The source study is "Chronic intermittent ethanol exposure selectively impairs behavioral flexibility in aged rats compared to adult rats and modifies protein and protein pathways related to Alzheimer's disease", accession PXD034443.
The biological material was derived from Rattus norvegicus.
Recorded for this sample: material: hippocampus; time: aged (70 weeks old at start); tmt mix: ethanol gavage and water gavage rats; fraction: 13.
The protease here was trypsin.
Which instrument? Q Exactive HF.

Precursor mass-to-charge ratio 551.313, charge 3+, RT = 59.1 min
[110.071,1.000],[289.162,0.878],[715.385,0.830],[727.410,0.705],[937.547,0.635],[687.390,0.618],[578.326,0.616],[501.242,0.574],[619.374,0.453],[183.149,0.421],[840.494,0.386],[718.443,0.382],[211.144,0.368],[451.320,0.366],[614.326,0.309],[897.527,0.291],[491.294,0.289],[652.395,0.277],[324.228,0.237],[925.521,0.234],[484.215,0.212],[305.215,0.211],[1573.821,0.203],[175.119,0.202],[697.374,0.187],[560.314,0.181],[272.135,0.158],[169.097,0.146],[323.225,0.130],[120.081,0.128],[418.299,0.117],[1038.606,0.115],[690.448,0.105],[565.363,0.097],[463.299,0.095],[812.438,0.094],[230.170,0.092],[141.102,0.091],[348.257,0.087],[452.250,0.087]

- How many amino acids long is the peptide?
  It contains 11 residues.

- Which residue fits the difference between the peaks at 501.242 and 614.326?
  Observed 113.084, residue mass 113.084, matched to leucine or isoleucine (L/I).

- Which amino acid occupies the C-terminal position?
  Arginine [R].

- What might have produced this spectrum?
  (tmtpro)-WSHPLLIPDNR
Confidence in the match: very high

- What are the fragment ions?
  110.071 H immonium, 175.119 y1+, 183.149 PL-CO internal, 211.144 PL internal, 272.135 y2-NH3+, 289.162 y2+, 305.215 cleaved tag, 324.228 PLL internal, 463.299 a1+, 484.215 y4-NH3+, 491.294 b1+, 501.242 y4+, 560.314 b2-H2O+, 578.326 b2+, 614.326 y5+, 687.390 a3+, 697.374 b3-H2O+, 715.385 b3+, 727.410 y6+, 812.438 b4+, 840.494 y7+, 897.527 a5+, 925.521 b5+, 937.547 y8+, 1038.606 b6+